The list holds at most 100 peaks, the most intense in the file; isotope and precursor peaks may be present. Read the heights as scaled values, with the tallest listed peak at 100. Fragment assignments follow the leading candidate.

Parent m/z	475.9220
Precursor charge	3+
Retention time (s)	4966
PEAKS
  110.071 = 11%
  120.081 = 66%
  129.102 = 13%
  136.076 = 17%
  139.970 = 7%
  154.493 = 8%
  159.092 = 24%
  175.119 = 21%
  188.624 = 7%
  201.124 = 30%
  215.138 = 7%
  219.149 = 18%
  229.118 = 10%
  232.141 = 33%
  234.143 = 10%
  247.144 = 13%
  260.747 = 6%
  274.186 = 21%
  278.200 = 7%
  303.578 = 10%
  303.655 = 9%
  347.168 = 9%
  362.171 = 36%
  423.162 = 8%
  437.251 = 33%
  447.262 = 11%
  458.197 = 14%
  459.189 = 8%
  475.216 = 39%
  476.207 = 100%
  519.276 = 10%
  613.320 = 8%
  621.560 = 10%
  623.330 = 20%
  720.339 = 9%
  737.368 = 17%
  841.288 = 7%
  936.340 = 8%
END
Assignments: 175.12: y1 | 274.19: y2 | 437.25: y3 | 623.33: y4 | 737.37: y5 | 247.14: b2 | 362.17: b3 | 303.66: y4-NH3²⁺ | 720.34: y5-NH3 | 219.15: a2 | 201.12: internal DI-CO | 215.14: internal LT | 229.12: internal DI | 120.08: imm(F) | 136.08: imm(Y) | 159.09: imm(W)
Best match: FVDILTNWYVR
Estimated confidence: secure, 99%
Other possibilities: none
PTMs: none; Calculated monoisotopic mass: 1424.7452 Da; Precursor mass error: -0.7 ppm; Bonds covered: 7 of 10; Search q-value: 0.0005; Source protein: Isoleucine--tRNA ligase, cytoplasmic (IARS1, A0AAA9TK25); Position in protein: 742-752; Order not shown by the fragments: F1-V2, I4-T6

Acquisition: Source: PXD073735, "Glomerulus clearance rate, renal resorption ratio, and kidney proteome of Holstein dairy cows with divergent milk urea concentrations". Material from Bos taurus was analysed. Sample details: strain: German Holstein; material: kidney cortex and medulla; medium: total mixed ration, 15% crude protein. Proteins were proteolysed with trypsin. The data come from Q Exactive HF.